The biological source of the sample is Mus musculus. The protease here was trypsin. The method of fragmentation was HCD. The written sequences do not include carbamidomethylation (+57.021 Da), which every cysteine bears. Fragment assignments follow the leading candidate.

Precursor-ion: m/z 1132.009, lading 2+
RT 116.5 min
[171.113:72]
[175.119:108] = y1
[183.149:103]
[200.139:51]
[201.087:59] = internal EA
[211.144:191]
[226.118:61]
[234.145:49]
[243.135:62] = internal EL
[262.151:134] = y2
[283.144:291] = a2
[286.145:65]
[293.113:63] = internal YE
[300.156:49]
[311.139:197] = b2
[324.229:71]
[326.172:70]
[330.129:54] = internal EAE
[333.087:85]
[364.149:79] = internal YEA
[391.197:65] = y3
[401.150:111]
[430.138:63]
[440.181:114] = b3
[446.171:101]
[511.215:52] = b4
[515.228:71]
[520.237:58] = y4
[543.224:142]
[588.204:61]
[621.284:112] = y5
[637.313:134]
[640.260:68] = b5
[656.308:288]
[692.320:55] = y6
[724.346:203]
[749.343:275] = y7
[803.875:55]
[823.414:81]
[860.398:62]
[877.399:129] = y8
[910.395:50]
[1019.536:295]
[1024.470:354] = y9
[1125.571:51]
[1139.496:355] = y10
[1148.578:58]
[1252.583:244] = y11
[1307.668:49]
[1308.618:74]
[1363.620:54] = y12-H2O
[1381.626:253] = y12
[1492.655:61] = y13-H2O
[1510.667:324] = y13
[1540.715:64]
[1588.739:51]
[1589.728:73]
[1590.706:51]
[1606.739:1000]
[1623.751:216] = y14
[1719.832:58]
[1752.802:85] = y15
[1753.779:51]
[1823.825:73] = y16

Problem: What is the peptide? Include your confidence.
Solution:
1) FYEAELEELDFQGATEESR [99%]

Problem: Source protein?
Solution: Serpin B6 (Serpinb6, Q60854), residues 115 to 133 (not unique: other genes encoding it, 1).

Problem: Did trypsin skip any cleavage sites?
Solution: Missed sites: 0.

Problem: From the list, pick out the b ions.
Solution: b2, b3, b4 and b5.

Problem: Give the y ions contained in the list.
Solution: y1, y2, y3, y4, y5, y6, y7, y8, y9, y10, y11, y12, y13, y14, y15 and y16.